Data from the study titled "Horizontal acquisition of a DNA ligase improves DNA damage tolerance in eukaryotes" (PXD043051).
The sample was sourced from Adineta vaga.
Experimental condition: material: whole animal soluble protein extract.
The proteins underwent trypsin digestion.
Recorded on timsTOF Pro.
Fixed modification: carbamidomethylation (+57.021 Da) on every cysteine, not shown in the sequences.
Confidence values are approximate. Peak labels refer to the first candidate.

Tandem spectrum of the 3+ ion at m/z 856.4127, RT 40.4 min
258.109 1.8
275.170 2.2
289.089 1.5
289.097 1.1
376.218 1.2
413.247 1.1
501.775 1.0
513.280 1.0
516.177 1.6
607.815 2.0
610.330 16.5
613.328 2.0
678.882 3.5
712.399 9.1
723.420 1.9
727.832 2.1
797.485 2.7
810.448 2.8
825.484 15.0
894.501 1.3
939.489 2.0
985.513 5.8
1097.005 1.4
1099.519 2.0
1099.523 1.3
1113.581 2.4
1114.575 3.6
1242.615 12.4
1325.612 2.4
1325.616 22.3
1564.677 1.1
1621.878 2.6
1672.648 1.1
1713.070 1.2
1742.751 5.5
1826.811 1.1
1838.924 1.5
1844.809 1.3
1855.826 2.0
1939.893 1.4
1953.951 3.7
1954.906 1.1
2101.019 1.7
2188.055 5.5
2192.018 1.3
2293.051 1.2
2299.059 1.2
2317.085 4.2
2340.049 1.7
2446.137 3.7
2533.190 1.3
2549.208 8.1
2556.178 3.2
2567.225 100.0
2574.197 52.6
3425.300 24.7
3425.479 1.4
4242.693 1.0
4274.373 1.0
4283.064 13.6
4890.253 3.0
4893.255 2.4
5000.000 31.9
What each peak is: 275.170: y2, 376.218: y3, 513.280: y4, 610.330: y5, 723.420: y6, 810.448: y7, 939.489: y8, 1099.519: y9, 1325.616: y11, 727.832: y12^2, 1742.751: y14, 1855.826: y15, 1954.906: y16, 613.328: b5, 712.399: b6, 825.484: b7, 413.247: b7^2, 985.513: b8, 1113.581: b9, 1242.615: b10, 1844.809: b15, 2192.018: b18, 2293.051: b19, 1826.811: b15-18, 1939.893: b16-18, 797.485: a7, 2567.225: p, 516.177: int. EPEC
Peptide call: LRDVEVICQEPECESLPHTQK (confident, 99%)
Modified residues: only the fixed ones; Molecular formula: C107H175N31O38S2; Calculated monoisotopic mass: 2566.2156 Da; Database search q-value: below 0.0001; Measured neutral mass: 2566.216 Da; Residues whose order the peaks leave open: L1-E5, P11-E12, Q20-K21